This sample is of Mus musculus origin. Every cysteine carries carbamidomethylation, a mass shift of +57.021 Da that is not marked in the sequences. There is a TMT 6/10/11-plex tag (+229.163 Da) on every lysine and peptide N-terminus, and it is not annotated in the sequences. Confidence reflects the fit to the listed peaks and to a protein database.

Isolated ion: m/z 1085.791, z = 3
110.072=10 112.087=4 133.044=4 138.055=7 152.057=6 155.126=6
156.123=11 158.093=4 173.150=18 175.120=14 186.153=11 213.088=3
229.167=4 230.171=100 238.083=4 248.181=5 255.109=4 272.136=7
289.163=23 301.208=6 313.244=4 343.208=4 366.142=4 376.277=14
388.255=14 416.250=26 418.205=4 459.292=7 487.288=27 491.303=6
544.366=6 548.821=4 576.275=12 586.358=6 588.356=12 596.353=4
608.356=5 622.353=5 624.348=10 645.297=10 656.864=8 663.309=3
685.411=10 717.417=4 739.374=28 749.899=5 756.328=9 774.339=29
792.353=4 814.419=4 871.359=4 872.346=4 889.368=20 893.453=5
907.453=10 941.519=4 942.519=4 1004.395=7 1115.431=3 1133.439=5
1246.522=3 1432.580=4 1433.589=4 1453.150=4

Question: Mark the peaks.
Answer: y1 +R at 175.120, y2 +N at 289.163, y3 +E at 418.205, y5 +GT at 576.275, b1 +W at 416.250, b2 +A at 487.288, b3 +H at 624.348, b4 +D at 739.374, b5++ +K at 548.821, b6++ +F at 622.353, y1-NH3 at 158.093, y2-NH3 at 272.136, y6-H3PO4 at 645.297, y7-H3PO4 at 774.339, y8-H3PO4 at 889.368, y9-H3PO4 at 1004.395, y10-H3PO4 at 1133.439, y11-H3PO4 at 1246.522, y13-H3PO4 at 1432.580, b7-H3PO4++ at 656.864, b9-H3PO4++ at 749.899, b10-H3PO4++ at 814.419, b12-H3PO4++ at 907.453, a1 at 388.255, a2 at 459.292, a3 at 596.353, H immonium at 110.072, R-NH3 immonium at 112.087, whole tag at 230.171, y13-H3PO4 13C at 1433.589

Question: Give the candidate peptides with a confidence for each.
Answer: WAHDKFS(ph)GEEGEIEDDES(ph)GTENR (0.95)

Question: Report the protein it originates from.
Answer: Thyroid hormone receptor-associated protein 3 (Thrap3, Q569Z6), residues 918 to 940.